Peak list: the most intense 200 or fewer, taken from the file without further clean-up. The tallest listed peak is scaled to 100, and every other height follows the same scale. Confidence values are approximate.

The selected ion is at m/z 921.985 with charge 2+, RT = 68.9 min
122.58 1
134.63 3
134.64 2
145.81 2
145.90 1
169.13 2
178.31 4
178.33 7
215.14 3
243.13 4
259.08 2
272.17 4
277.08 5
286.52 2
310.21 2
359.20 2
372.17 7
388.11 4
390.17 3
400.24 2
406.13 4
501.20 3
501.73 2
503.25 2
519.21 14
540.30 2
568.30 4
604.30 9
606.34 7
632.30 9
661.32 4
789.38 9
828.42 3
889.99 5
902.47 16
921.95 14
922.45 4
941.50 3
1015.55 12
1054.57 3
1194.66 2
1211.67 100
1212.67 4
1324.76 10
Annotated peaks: 215.14 (a2), 243.13 (b2), 272.17 (y2), 277.08 (int. EM(+15.99)), 310.21 (int. LPV), 359.20 (y3), 390.17 (int. EM(+15.99)L), 406.13 (int. EEM(+15.99)), 501.20 (b4-H2O), 519.21 (b4), 568.30 (b5-CH4SO), 604.30 (a5), 606.34 (y11^2+), 632.30 (b5), 661.32 (y6), 789.38 (y7), 828.42 (b7), 889.99 (precursor-CH4SO^2+), 902.47 (y8), 941.50 (b8), 1015.55 (y9), 1211.67 (y11), 1212.67 (y11 13C), 1324.76 (y12)
Call: LEEM(+15.99)LPVILQNTSSPR
Est. probability: 99%
Mods: oxidation on M4 | Elemental formula: C79H135N21O27S | Calculated monoisotopic mass: 1841.9557 Da | Intensity explained: 78% | Neutral mass: 1841.955 Da | Residues the ladder does not order: L1-E2, E3-M4, P6-V7, N11-S13, P15-R16

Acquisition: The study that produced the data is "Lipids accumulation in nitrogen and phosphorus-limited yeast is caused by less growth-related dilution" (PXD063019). Species in the dataset: Yarrowia lipolytica and Rhodotorula toruloides. Conditions of this sample: strain: IFO0880; material: cells; method: label-free data-dependent acquisition, Orbitrap Fusion Lumos. The sample was digested using trypsin. Peptide fragmentation: HCD.